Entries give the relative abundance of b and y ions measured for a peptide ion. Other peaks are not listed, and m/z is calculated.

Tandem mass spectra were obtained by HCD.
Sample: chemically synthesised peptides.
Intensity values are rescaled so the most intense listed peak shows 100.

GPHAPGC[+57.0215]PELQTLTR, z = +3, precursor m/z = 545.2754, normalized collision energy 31
155.081 <6%> b2;
175.119 <22%> y1;
276.167 <15%> y2;
292.140 <9%> b3;
339.145 <17%> b7(2+);
363.178 <32%> b4;
366.224 <2%> y6(2+);
387.671 <18%> b8(2+);
389.251 <21%> y3;
452.193 <36%> b9(2+);
460.230 <7%> b5;
479.272 <46%> y8(2+);
490.298 <71%> y4;
508.735 <7%> b10(2+);
517.252 <13%> b6;
559.287 <3%> y9(2+);
618.357 <100%> y5;
636.324 <3%> y11(2+);
677.282 <74%> b7;
731.441 <88%> y6;
860.484 <26%> y7;
903.378 <24%> b9;
957.536 <43%> y8;
1016.462 <9%> b10

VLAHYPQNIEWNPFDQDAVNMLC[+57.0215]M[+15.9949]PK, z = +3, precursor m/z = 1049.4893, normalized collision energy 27
147.113 <3%> y1;
213.160 <4%> b2;
244.166 <39%> y2;
391.201 <28%> y3;
421.256 <8%> b4;
462.240 <8%> b8(2+);
518.782 <11%> b9(2+);
551.232 <43%> y4;
583.304 <19%> b10(2+);
584.319 <47%> b5;
661.799 <3%> y11(2+);
664.316 <39%> y5;
676.343 <14%> b11(2+);
733.365 <20%> b12(2+);
781.891 <9%> b13(2+);
792.846 <3%> y13(2+);
795.356 <23%> y6;
841.373 <99%> y14(2+);
855.425 <3%> b14(2+);
898.394 <17%> y15(2+);
909.399 <100%> y7;
912.939 <4%> b15(2+);
923.473 <20%> b8;
976.968 <6%> b16(2+);
1008.468 <38%> y8;
1034.482 <5%> b17(2+);
1036.557 <54%> b9;
1070.000 <6%> b18(2+);
1079.505 <35%> y9;
1119.534 <4%> b19(2+);
1165.600 <67%> b10;
1176.556 <6%> b20(2+);
1194.532 <28%> y10;
1242.076 <5%> b21(2+);
1298.618 <4%> b22(2+);
1322.590 <15%> y11;
1351.679 <32%> b11;
1437.617 <27%> y12;
1465.722 <85%> b12;
1584.686 <6%> y13;
1681.738 <26%> y14;
1709.844 <4%> b14;
1824.870 <3%> b15

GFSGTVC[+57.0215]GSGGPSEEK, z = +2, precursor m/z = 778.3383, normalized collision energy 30
147.113 <5%> y1;
205.097 <14%> b2;
276.155 <9%> y2;
292.129 <7%> b3;
349.151 <1%> b4;
405.198 <4%> y3;
450.198 <6%> b5;
504.209 <7%> y10(2+);
549.267 <4%> b6;
553.743 <4%> y11(2+);
589.283 <12%> y5;
646.304 <10%> y6;
676.293 <4%> y14(2+);
703.326 <20%> y7;
790.358 <14%> y8;
847.379 <54%> y9;
1007.410 <100%> y10;
1106.478 <35%> y11;
1207.526 <9%> y12;
1264.547 <13%> y13;
1351.579 <10%> y14

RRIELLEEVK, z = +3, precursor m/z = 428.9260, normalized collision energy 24
147.113 <10%> y1;
246.181 <25%> y2;
278.172 <2%> b4(2+);
391.256 <1%> b6(2+);
455.777 <11%> b7(2+);
520.298 <100%> b8(2+);
569.833 <25%> b9(2+)

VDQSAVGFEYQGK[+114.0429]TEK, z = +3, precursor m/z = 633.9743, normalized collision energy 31
147.113 <11%> y1;
215.103 <34%> b2;
276.155 <7%> y2;
338.685 <2%> y5(2+);
343.161 <13%> b3;
377.203 <22%> y3;
402.714 <4%> y6(2+);
430.193 <4%> b4;
484.246 <14%> y7(2+);
501.230 <19%> b5;
548.767 <5%> y8(2+);
600.299 <7%> b6;
619.341 <14%> y4;
622.301 <13%> y9(2+);
650.812 <32%> y10(2+);
657.320 <9%> b7;
676.362 <100%> y5;
700.346 <24%> y11(2+);
735.865 <11%> y12(2+);
762.360 <1%> b13(2+);
779.381 <12%> y13(2+);
804.421 <52%> y6;
843.410 <5%> y14(2+);
900.924 <7%> y15(2+);
933.431 <8%> b9;
967.484 <68%> y7;
1096.527 <39%> y8;
1243.595 <12%> y9;
1300.617 <51%> y10;
1399.685 <10%> y11;
1470.722 <3%> y12;
1557.754 <2%> y13

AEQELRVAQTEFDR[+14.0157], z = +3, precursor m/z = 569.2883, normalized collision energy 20
189.135 <1%> y1;
201.087 <28%> b2;
304.162 <1%> y2;
329.146 <8%> b3;
341.164 <5%> y5(2+);
364.190 <6%> b6(2+);
405.193 <5%> y6(2+);
413.725 <7%> b7(2+);
440.712 <2%> y7(2+);
449.243 <13%> b8(2+);
451.230 <15%> y3;
458.188 <4%> b4;
490.246 <1%> y8(2+);
513.272 <16%> b9(2+);
563.796 <8%> b10(2+);
568.296 <12%> y9(2+);
571.272 <2%> b5;
580.273 <10%> y4;
624.838 <18%> y10(2+);
628.318 <6%> b11(2+);
681.320 <21%> y5;
689.360 <41%> y11(2+);
727.373 <3%> b6;
753.389 <100%> y12(2+);
809.379 <13%> y6;
817.910 <2%> y13(2+);
826.442 <4%> b7;
880.416 <3%> y7;
897.479 <5%> b8;
979.484 <1%> y8;
1025.537 <3%> b9

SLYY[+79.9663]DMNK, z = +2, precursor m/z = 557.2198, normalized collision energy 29
147.113 <7%> y1;
201.123 <20%> b2;
261.156 <6%> y2;
364.187 <2%> b3;
392.196 <7%> y3;
457.162 <29%> y6(2+);
507.223 <9%> y4;
513.704 <6%> y7(2+);
750.253 <28%> y5;
913.316 <100%> y6

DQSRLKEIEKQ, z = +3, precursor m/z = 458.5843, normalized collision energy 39
147.076 <100%> y1;
244.093 <24%> b2;
275.171 <44%> y2;
331.125 <1%> b3;
364.706 <1%> b6(2+);
387.721 <2%> y6(2+);
404.214 <19%> y3;
429.227 <16%> b7(2+);
485.769 <3%> b8(2+);
487.226 <22%> b4;
517.298 <10%> y4;
550.291 <2%> b9(2+);
565.830 <21%> y9(2+);
600.310 <10%> b5;
629.859 <5%> y10(2+);
646.341 <6%> y5;
728.405 <15%> b6;
774.436 <2%> y6;
857.448 <22%> b7;
970.532 <3%> b8;
1099.574 <6%> b9

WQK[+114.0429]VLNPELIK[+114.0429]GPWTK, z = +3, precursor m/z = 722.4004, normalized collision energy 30
147.113 <12%> y1;
248.160 <15%> y2;
315.145 <17%> b2;
415.730 <7%> y6(2+);
434.240 <5%> y3;
472.272 <15%> y7(2+);
490.769 <6%> b7(2+);
528.814 <8%> y8(2+);
531.293 <23%> y4;
555.291 <21%> b8(2+);
557.283 <15%> b3;
588.314 <100%> y5;
611.833 <7%> b9(2+);
641.861 <58%> y10(2+);
656.351 <12%> b4;
668.375 <3%> b10(2+);
698.883 <4%> y11(2+);
755.425 <4%> y12(2+);
769.436 <15%> b5;
804.959 <3%> y13(2+);
830.452 <71%> y6;
883.478 <31%> b6;
926.028 <17%> y14(2+);
943.536 <60%> y7;
990.057 <3%> y15(2+);
1056.620 <59%> y8;
1109.574 <8%> b8;
1185.663 <8%> y9;
1222.658 <8%> b9;
1282.715 <26%> y10;
1335.742 <3%> b10;
1396.758 <4%> y11;
1509.842 <3%> y12